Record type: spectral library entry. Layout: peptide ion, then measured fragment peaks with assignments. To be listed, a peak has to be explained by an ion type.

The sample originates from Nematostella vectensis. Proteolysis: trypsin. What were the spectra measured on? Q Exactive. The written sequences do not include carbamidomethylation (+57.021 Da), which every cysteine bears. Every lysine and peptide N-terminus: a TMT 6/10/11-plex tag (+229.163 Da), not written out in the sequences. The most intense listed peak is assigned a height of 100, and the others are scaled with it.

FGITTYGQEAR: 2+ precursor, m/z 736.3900
101.071	6	imm(Q)
102.055	4	imm(E)
112.087	7	imm(R-NH3)
120.080	4	imm(F)
136.075	19	imm(Y)
157.107	4	y1-H2O
158.092	13	y1-NH3
175.118	42	y1
186.086	6	internal GQ
229.129	7	y2-NH3
230.169	100	cleaved tag
246.155	48	y2
315.127	3	internal GQE
349.148	3	internal YGQ
349.243	17	a1
377.238	19	b1
434.259	18	b2
519.348	14	a3
547.343	16	b3
560.278	5	y5
648.390	13	b4
723.340	6	y6
731.428	8	b5-H2O
749.437	20	b5
824.386	9	y7
884.507	5	a6
912.500	9	b6
925.431	13	y8
969.522	9	b7
1038.520	5	y9
1095.538	30	y10
1097.580	11	b8
1226.622	12	b9
Conf.: very high

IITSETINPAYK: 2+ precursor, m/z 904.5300
136.075	4	imm(Y)
169.096	3	internal PA
212.102	3	internal NP
215.138	2	internal IT
230.169	100	cleaved tag
283.139	2	internal NPA
315.258	28	a1
343.253	54	b1
376.274	35	y1
428.341	5	a2
456.336	26	b2
539.337	19	y2
557.383	14	b3
610.374	4	y3
644.415	8	b4
707.425	52	y4
745.463	3	a5
755.450	2	b5-H2O
773.457	12	b5
804.444	2	y5-NH3
821.469	16	y5
846.504	2	a6
856.496	5	b6-H2O
874.505	20	b6
934.556	4	y6
969.580	7	b7-H2O
987.590	9	b7
1035.596	4	y7
1073.631	2	a8
1101.630	18	b8
1251.667	3	y9
1269.720	3	b10
1352.719	6	y10
1465.803	3	y11
Conf.: very high

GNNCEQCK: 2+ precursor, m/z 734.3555
230.169	100	cleaved tag
259.195	5	a1
287.190	13	b1
373.237	6	a2
376.273	22	y1
401.232	13	b2
487.280	6	a3
515.275	13	b3
536.303	23	y2
646.351	2	y3-H2O
647.311	7	a4
664.361	22	y3
675.304	10	b4
725.348	9	parent-H2O²⁺
775.393	3	y4-H2O
776.351	11	a5
787.316	2	b5-NH3
793.403	11	y4
804.345	23	b5
904.409	7	a6
932.404	17	b6
953.432	10	y5
1050.449	3	y6-NH3
1064.440	6	a7
1067.474	8	y6
1092.434	9	b7
1164.490	3	y7-NH3
1181.518	6	y7
Conf.: very high

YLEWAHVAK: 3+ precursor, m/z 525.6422
110.071	100	imm(H)
159.091	15	imm(W)
181.108	2	internal AH-CO
209.103	4	internal AH
209.139	9	internal HV-CO
230.169	14	cleaved tag
237.134	5	internal HV
308.171	1	internal AHV
365.238	2	a1
376.275	13	y1
393.233	7	b1
447.312	51	y2
478.322	1	a2
506.316	7	b2
546.380	29	y3
607.364	4	a3
635.358	33	b3
683.438	13	y4
754.475	2	y5
793.441	5	a4
821.437	21	b4
864.479	4	a5
892.473	29	b5
1001.538	3	a6
1029.533	5	b6
Conf.: very high

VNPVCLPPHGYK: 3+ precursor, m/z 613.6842
110.071	58	imm(H)
133.043	44	imm(C(cam))
136.075	5	imm(Y)
167.117	4	internal PP-CO
195.087	6	internal HG
195.112	5	internal PP
207.123	7	internal PH-CO
230.169	43	cleaved tag
235.118	15	internal PH
301.243	10	a1
311.171	3	internal NPV
329.237	18	b1
332.171	4	internal PPH
357.158	5	internal PVC
376.275	25	y1
389.192	3	internal PPHG
443.280	90	b2
471.201	3	internal NPVC
512.338	6	a3
539.338	22	y2
540.333	21	b3
596.359	92	y3
611.406	40	a4
639.401	71	b4
715.408	3	y4-H2O
733.417	100	y4
771.439	20	a5
799.431	96	b5
830.470	70	y5
884.520	14	a6
912.515	36	b6
927.522	97	y6
1040.603	2	y7
Conf.: very high

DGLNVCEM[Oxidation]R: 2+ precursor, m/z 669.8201
102.055	14	imm(E)
112.087	22	imm(R-NH3)
133.043	22	imm(C(cam))
158.092	29	y1-NH3
175.118	100	y1
230.169	64	cleaved tag
258.155	91	y2-CH4SO
322.153	13	y2
345.196	49	b1
402.217	18	b2
487.304	14	a3
515.301	24	b3
629.349	46	b4
637.819	93	parent-CH4SO²⁺
700.416	12	a5
728.411	33	b5
888.442	18	b6
930.439	33	y8-CH4SO
1017.483	20	b7
Conf.: very high